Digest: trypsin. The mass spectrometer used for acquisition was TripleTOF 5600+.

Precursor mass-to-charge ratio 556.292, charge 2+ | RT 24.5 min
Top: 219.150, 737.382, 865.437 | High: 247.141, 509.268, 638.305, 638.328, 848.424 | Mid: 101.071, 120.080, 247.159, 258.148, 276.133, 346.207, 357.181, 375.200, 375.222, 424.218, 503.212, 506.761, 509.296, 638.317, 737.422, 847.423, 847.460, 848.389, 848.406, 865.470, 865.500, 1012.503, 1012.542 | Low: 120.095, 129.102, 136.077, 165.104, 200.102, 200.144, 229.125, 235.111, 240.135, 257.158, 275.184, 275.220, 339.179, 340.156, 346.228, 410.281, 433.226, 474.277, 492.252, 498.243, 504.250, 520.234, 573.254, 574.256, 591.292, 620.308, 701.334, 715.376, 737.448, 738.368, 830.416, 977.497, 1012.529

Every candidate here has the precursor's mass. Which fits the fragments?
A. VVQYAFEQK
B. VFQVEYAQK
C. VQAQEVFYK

B, which is VFQVEYAQK. Match counts for b and y ions: 2 for A, 11 for B and 2 for C.

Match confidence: 0.99
Fragment ions: Q immonium 101.071, F immonium 120.080, y1-H2O 129.102, Y immonium 136.077, internal AQ 200.102, a2 219.150, b2 247.141, y2-H2O 257.158, y2-NH3 258.148, internal FQ 276.133, y3 346.207, b3 375.200, y7-H2O²⁺ 424.218, y7²⁺ 433.226, b4 474.277, y4-NH3 492.252, y8-NH3²⁺ 498.243, y8²⁺ 506.761, y4 509.268, internal QVEY 520.234, y5-H2O 620.308, y5 638.317, y6 737.382, y7-H2O 847.423, y7-NH3 848.406, y7 865.437, y8 1012.503